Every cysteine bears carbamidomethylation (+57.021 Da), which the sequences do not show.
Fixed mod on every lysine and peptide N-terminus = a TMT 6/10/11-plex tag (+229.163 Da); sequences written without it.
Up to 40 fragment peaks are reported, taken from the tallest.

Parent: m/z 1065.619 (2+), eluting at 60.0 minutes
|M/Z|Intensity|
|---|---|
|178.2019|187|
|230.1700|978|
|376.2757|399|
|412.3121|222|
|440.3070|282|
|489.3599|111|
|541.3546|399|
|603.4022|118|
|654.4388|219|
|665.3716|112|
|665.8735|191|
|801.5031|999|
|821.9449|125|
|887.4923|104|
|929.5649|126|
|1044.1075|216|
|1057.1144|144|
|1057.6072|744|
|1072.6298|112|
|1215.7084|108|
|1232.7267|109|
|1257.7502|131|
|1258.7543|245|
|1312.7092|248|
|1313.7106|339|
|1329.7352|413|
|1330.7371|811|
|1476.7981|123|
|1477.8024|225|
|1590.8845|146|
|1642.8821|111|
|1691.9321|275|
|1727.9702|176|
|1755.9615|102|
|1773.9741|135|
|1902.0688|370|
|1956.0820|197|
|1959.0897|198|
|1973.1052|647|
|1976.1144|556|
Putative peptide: PITIFQERDPTNIK
Probability correct: 99%
Not ruled out: -
Modifications: only the fixed ones
Chemical formula: C91[13C]8H162N22[15N]2O27
Matched intensity: 47%
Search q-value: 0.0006
Neutral mass: 2129.223 Da
Peak identities: y1 at 376.28, y2 at 489.36, y3 at 603.40, y7 at 1072.63, y10 at 1476.80, b2 at 440.31, b3 at 541.35, b4 at 654.44, b5 at 801.50, b6 at 929.56, b9 at 1329.74, b9 2+ at 665.37, b9-NH3 at 1312.71, a2 at 412.31, precursor-NH3 2+ at 1057.11, tag ion at 230.17, b9-NH3 13C at 1313.71

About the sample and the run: Species of origin: Mus musculus. Sample conditions: run type: fraction series; material: liver; genotype: Hlcs floxed; time: 24 h fasted; tmt mix: eGFP-injected control and iCre-injected Hlcs liver knockout; fraction: 11. The peptides result from digestion with trypsin. MS2 spectra: HCD, acquired on Orbitrap Fusion Lumos.